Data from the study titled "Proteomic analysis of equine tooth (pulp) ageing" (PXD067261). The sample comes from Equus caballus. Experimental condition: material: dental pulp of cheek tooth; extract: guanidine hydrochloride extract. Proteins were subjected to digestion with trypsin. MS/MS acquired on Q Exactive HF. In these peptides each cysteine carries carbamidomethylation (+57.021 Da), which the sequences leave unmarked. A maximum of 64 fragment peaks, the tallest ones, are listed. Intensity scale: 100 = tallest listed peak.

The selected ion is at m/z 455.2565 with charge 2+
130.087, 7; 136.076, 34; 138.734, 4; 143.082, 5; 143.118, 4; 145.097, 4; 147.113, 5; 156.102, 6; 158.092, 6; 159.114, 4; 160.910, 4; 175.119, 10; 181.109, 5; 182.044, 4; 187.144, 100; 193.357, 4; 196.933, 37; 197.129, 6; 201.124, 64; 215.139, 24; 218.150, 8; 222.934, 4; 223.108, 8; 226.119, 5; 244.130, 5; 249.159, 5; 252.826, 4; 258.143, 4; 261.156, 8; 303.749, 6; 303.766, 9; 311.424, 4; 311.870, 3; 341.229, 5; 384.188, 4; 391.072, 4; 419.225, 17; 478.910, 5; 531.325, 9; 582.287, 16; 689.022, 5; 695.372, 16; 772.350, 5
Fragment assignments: 130.087 is y1-NH3, 136.076 is imm Y, 147.113 is y1, 187.144 is a2, 197.129 is b2-H2O, 215.139 is b2, 244.130 is y2-NH3, 261.156 is y2, 419.225 is y4, 582.287 is y5, 695.372 is y6
Interpretation: TLIYASNK
Confidence: 0.80